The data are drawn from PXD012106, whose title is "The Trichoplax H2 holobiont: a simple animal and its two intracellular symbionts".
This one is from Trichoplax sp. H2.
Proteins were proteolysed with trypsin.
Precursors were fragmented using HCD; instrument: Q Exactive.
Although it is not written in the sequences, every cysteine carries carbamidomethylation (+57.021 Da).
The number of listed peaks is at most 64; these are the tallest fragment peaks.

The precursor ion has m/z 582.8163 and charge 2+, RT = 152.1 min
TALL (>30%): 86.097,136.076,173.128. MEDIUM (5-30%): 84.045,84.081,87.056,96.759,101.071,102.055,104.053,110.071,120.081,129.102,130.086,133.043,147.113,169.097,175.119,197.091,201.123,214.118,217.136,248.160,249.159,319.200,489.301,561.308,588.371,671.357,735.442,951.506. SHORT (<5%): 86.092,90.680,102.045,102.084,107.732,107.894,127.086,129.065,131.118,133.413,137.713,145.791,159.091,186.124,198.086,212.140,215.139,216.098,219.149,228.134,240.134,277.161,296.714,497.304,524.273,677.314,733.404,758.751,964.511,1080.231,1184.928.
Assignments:
147.113 y1 +K
248.160 y2 +T
319.200 y3 +A
489.301 y5 +AV
588.371 y6 +V
735.442 y7 +F
951.506 y9 +TD
214.118 b2 +VN
129.102 y1-H2O
130.086 y1-NH3
524.273 y10-H2O++
197.091 b2-NH3
186.124 a2
84.081 imm. K-NH3
87.056 imm. N
120.081 imm. F
Likeliest peptide: VNTDFVAVATK (prob. 0.99)
Chemical formula: C52H85N13O17
Error: -0.5 ppm
Bonds covered: 7 of 10
Protein match: Clu domain-containing protein (TRIADDRAFT_28748, B3S4I9)
Protein positions: 321-331
Observed mass: 1163.618 Da